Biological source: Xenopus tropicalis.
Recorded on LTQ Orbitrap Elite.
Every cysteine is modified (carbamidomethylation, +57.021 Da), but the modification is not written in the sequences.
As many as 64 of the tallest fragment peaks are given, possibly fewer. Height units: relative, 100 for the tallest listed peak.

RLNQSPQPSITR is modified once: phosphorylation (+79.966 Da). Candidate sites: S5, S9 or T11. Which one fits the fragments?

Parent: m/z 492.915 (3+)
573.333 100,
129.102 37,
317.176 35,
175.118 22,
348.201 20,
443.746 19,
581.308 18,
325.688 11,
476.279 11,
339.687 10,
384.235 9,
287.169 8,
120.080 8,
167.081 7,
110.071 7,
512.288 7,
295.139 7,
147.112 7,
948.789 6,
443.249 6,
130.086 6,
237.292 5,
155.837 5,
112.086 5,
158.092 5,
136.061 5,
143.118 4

Fits S5, not S9: y5^2 at 287.169, y4 at 476.279 and y5 at 573.333. ion(s): y5^2 at 287.169, y4 at 476.279 and y5 at 573.333 | fits: S5 | does not fit: T11. With the modification at S5, the peptide reads RLNQS(+79.97)PQPSITR.

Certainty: secure
Fragment ions: 175.118 y1, 476.279 y4, 573.333 y5, 287.169 y5^2, 384.235 b3, 512.288 b4, 158.092 y1-NH3, 581.308 b5-H3PO4, 339.687 b6-H3PO4^2, 112.086 imm(R-NH3)